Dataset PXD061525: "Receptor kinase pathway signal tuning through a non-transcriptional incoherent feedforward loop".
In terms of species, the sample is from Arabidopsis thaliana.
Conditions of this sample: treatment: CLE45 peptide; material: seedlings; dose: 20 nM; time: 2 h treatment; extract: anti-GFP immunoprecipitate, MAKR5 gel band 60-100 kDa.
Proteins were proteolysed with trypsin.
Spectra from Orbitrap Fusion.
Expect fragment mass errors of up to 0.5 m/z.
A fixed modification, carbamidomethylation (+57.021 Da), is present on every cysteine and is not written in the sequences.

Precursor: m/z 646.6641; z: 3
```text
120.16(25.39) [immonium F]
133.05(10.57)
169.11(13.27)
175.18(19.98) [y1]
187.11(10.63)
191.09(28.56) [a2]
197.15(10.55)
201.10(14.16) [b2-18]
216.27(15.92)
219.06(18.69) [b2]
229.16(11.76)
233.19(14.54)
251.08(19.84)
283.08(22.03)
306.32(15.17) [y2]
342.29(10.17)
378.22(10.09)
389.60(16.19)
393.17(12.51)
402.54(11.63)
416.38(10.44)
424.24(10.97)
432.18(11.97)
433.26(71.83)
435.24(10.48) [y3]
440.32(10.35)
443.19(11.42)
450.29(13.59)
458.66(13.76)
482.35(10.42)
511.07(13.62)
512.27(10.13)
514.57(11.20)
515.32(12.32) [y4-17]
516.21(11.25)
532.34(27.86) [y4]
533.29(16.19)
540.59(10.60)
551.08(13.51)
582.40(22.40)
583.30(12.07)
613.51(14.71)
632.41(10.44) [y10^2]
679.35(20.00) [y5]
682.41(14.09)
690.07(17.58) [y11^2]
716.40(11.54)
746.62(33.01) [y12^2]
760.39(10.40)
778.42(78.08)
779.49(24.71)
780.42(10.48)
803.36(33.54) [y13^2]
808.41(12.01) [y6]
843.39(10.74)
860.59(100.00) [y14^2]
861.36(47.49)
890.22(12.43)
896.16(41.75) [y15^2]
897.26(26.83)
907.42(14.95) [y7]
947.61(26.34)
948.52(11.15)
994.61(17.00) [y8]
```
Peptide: FADLLDRLSVEFPEMR
Probability correct: 99%
Close rivals: nothing close
Calculated mass: 1936.9717 Da
Precursor error: -0.6 ppm
Matched intensity: 38%
Bond coverage: 14 of 15
Precursor neutral mass: 1936.970 Da